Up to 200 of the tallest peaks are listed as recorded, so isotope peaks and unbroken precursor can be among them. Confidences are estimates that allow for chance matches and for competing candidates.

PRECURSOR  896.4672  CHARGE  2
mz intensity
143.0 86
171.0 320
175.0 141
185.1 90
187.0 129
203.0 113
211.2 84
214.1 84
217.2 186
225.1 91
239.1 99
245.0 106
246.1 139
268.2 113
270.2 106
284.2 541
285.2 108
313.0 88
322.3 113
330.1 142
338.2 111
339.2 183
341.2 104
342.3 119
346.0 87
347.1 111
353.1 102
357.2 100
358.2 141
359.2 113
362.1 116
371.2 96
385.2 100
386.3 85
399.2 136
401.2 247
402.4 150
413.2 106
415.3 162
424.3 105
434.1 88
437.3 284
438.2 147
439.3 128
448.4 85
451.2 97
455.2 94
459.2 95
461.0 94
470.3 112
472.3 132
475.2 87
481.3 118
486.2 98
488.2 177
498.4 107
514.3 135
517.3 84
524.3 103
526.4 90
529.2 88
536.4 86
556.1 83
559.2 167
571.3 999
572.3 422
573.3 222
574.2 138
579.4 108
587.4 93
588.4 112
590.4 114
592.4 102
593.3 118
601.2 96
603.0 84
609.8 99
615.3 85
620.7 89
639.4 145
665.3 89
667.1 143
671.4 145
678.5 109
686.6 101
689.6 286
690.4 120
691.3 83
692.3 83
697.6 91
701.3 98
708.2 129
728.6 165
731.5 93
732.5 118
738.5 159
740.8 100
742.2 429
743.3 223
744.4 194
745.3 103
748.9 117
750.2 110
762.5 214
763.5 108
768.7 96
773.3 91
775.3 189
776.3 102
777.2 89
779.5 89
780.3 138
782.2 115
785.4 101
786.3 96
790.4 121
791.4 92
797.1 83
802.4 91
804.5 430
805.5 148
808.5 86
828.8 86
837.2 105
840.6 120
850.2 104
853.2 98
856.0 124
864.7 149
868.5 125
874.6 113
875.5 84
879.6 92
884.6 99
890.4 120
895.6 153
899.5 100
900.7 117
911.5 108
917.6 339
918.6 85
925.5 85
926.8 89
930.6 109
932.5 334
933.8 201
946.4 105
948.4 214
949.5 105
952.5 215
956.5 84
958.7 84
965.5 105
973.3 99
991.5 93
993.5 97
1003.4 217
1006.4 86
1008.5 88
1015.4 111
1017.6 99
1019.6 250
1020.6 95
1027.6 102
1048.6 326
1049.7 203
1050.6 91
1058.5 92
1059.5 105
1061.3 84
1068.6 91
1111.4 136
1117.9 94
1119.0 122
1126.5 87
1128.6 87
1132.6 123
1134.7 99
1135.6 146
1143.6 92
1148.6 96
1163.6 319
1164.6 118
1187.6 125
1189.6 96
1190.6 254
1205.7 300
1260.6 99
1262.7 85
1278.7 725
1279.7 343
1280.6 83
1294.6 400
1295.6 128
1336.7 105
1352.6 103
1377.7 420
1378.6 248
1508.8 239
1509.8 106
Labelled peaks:
  171.0 b2+
  284.2 b3+
  342.3 y3-NH3+
  415.3 b4+
  514.3 b5+
  517.3 y5+
  588.4 y6+
  671.4 y7-H2O+
  689.6 y7+ or y13++
  744.4 b7+
  745.3 b7+ isotope
  804.5 y8+
  805.5 y8+ isotope
  917.6 y9+
  918.6 y9+ isotope
  1048.6 y10+
  1049.7 y10+ isotope
  1163.6 y11+
  1164.6 y11+ isotope
  1278.7 y12+
  1279.7 y12+ isotope
  1377.7 y13+
  1378.6 y13+ isotope
  1508.8 y14+
  1509.8 y14+ isotope
Peptide call: VAIMVDDMIDTAGTIVK
Posterior probability: 0.99
Next best: none
Modified residues: none; Precursor mass error: +2.3 ppm; Explained intensity: 22%; Cleavages seen: 10 of 16; Measured neutral mass: 1790.920 Da; Residues whose order the peaks leave open: V1-A2, D10-T11, G13-K17

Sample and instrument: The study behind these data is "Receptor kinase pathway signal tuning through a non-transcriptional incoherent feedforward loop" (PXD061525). Material from Arabidopsis thaliana was analysed. The study asks how CLE45 peptide signalling through the receptor kinase BAM3 regulates its downstream effector MAKR5 in Arabidopsis vascular development. MAKR5-GFP was immunoprecipitated from wild-type or bam3-2 backgrounds after mock or CLE45 treatment in three experiments (roots, seedlings, VISUAL-assay cotyledons). Interactors and MAKR5 phosphorylation were analysed by LC-MS/MS. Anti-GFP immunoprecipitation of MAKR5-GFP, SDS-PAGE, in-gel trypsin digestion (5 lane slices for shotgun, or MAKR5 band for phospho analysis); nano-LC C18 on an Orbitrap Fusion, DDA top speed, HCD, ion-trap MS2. The sample: treatment: CLE45 peptide; material: roots; dose: 20 nM; time: 3 h treatment; extract: anti-GFP immunoprecipitate, gel lane 15-250 kDa. Enzyme used for proteolysis: trypsin. Data were collected on Orbitrap Fusion. Expect fragment mass errors of up to 0.5 m/z.